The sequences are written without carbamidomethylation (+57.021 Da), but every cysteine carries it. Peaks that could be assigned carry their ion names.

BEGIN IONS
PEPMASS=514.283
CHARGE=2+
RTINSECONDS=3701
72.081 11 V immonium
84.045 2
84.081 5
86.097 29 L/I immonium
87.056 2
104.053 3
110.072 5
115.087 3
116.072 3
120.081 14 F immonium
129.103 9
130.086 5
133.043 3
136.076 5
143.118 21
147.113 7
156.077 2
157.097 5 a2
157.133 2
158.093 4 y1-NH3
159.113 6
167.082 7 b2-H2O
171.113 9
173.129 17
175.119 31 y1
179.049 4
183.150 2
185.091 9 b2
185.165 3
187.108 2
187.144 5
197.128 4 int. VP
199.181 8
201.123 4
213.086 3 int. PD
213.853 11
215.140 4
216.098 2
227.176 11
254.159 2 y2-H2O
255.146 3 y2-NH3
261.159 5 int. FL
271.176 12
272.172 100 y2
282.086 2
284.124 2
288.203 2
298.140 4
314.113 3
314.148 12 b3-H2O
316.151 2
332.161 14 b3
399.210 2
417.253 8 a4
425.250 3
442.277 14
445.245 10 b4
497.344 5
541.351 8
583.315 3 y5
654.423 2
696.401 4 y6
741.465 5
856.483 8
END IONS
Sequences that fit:
1. PSFLVPDPR (confident, 98%)
Formula: C48H74N12O13 | Share of listed intensity explained: 53% | Cleavages seen: 5 of 8 | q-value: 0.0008 | Neutral mass: 1026.551 Da

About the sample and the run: The study covers Bos taurus and Mus musculus. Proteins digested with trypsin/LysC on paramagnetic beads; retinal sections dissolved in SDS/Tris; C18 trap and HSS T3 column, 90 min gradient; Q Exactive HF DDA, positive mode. Conditions of this sample: material: retina serial section; section number: 2. The protease used was trypsin. Instrument and fragmentation method: Q Exactive HF, HCD.